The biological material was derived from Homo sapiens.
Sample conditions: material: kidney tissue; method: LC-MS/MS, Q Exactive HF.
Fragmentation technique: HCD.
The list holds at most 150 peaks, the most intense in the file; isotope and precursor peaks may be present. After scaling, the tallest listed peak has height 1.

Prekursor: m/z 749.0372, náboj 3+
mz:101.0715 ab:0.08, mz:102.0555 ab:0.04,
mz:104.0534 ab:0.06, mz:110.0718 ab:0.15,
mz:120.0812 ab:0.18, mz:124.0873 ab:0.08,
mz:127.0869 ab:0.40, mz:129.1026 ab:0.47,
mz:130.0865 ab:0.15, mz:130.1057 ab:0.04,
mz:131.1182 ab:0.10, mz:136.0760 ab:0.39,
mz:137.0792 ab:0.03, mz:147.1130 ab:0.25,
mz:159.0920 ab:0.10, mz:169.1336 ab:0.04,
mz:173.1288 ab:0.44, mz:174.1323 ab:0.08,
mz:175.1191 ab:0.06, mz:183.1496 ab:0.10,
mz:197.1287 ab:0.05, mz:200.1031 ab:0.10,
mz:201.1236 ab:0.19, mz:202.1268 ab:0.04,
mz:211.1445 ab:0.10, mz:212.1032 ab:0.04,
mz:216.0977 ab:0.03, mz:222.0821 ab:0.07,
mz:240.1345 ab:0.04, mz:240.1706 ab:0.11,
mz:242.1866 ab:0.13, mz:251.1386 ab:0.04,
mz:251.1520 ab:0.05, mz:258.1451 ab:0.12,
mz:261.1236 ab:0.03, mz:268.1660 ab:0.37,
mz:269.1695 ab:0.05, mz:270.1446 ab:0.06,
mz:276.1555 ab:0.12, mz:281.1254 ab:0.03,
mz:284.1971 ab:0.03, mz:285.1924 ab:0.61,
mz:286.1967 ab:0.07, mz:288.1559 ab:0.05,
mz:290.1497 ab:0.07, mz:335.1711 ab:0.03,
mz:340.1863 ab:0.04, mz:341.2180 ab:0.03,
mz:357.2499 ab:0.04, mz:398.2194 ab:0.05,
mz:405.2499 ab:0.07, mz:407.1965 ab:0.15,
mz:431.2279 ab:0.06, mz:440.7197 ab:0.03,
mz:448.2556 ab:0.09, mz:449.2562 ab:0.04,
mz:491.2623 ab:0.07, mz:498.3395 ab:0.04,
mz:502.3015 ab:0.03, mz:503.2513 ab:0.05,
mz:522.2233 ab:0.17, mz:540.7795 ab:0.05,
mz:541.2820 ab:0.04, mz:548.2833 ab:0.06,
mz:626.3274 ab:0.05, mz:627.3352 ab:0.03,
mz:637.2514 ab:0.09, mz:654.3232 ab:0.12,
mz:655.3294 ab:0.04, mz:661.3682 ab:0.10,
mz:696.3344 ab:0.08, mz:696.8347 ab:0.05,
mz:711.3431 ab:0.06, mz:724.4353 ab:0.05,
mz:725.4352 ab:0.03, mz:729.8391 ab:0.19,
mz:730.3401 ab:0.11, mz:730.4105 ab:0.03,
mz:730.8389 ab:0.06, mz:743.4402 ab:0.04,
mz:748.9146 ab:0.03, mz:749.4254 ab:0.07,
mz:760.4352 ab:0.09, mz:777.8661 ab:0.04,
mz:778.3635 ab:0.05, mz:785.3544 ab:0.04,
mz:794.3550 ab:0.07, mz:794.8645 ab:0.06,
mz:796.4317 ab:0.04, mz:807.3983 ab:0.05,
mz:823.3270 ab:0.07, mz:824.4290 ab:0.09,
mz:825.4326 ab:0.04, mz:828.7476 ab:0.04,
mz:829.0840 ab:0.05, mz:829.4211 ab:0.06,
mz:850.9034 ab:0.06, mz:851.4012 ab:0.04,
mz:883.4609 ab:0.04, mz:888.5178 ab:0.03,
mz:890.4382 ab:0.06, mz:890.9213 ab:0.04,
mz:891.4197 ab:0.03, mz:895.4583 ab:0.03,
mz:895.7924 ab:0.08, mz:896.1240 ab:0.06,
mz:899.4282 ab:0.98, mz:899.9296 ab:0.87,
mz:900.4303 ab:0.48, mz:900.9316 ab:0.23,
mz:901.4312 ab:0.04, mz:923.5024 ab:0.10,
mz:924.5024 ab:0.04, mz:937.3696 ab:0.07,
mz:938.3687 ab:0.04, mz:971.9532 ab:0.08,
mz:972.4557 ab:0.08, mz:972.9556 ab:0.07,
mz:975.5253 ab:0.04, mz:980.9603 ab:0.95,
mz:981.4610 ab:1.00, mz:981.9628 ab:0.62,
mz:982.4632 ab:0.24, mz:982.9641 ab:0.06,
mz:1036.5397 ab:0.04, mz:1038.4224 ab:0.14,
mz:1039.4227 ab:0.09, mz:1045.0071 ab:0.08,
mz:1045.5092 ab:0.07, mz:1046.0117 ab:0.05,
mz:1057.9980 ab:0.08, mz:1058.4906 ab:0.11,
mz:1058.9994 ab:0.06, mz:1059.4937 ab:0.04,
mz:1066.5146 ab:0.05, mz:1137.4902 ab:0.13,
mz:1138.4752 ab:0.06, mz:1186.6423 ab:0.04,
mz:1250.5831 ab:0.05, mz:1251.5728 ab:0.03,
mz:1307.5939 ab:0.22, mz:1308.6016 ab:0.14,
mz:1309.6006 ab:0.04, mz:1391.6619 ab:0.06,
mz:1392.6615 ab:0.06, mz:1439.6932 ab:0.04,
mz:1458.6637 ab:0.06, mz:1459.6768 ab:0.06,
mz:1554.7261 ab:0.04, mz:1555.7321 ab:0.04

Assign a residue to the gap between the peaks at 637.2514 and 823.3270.
The distance between the peaks is 186.0756, which fits the residue mass of tryptophan (W), 186.0793.

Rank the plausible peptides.
[Carbamyl]-LKYPIEHGIITNWDDMEK [high, 99%]

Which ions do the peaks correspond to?
102.06: E immonium, 104.05: M immonium, 110.07: H immonium, 129.10: a1, 130.09: y1-NH3, 130.11: a1 isotope, 136.08: Y immonium, 137.08: Y immonium isotope, 147.11: y1, 159.09: W immonium, 183.15: int PI-CO, 211.14: int PI, 216.10: int TN, 258.15: y2-H2O, 261.12: int YP, 268.17: b2-NH3, 269.17: b2-NH3 isotope, 276.16: y2, 284.20: int GII, 285.19: b2, 286.20: b2 isotope, 340.19: int PIE, 407.20: y3, 431.23: b3-NH3, 448.26: b3, 449.26: b3 isotope, 491.26: b8^2+, 502.30: int KYPI, 503.25: int YPIE, 522.22: y4, 637.25: y5, 729.84: y12^2+, 730.34: y12^2+ isotope, 730.84: y12^2+ 2nd isotope, 785.35: y13-H2O^2+, 794.36: y13^2+, 823.33: y6, 850.90: y14^2+, 851.40: y14^2+ isotope, 890.92: y15-NH3^2+, 891.42: y15-NH3^2+ isotope, 899.43: y15^2+, 899.93: y15^2+ isotope, 900.43: y15^2+ 2nd isotope, 900.93: y15^2+ 3rd isotope, 937.37: y7, 938.37: y7 isotope, 971.95: y16-H2O^2+, 972.46: y16-H2O^2+ isotope, 972.96: y16-H2O^2+ 2nd isotope, 980.96: y16^2+, 981.46: y16^2+ isotope, 981.96: y16^2+ 2nd isotope, 982.46: y16^2+ 3rd isotope, 1038.42: y8, 1039.42: y8 isotope, 1045.01: y17^2+, 1045.51: y17^2+ isotope, 1046.01: y17^2+ 2nd isotope, 1458.66: y12, 1459.68: y12 isotope

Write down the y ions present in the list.
y1, y2, y3, y4, y5, y6, y7, y8, y12, y13, y14, y15, y16 and y17.

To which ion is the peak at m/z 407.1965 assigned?
m/z 407.1965 represents y3, namely the last 3 residues (MEK), charge 1+.

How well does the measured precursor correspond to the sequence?
Since the calculated m/z is 749.0368, the error works out to +0.6 ppm.

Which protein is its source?
Actin, alpha skeletal muscle (ACTA1, P68133), residues 69 to 86 (shared; other genes: 3).